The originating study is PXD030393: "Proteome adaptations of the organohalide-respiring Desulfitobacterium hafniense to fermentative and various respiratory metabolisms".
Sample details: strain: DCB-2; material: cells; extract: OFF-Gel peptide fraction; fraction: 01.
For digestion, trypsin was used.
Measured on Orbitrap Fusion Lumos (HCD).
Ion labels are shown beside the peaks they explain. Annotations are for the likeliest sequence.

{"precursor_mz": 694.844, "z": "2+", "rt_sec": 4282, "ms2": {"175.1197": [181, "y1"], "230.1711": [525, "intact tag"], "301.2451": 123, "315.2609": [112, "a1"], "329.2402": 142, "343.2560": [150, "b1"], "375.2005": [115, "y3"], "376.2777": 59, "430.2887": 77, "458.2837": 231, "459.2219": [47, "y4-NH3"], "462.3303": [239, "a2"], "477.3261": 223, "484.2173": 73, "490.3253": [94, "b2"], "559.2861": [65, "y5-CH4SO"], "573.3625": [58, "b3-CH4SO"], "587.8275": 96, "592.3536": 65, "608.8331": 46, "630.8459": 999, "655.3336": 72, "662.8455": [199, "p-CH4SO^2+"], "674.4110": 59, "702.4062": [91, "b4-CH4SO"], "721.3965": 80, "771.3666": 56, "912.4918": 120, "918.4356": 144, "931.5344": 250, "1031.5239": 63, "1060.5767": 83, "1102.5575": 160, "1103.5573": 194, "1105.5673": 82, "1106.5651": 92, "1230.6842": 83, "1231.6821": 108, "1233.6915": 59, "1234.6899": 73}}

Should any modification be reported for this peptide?
Yes, it is modified: a TMT 6/10/11-plex tag on the N-terminus, oxidation on M3 and oxidation on M5.

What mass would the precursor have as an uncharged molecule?
1387.673 Da. Working: subtract the proton mass 1.00728 from the m/z, then multiply by 2.

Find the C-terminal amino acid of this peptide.
Arginine (R)

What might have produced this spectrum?
[TMT6plex]-LFM[Oxidation]EM[Oxidation]TAER (almost certain, 99%)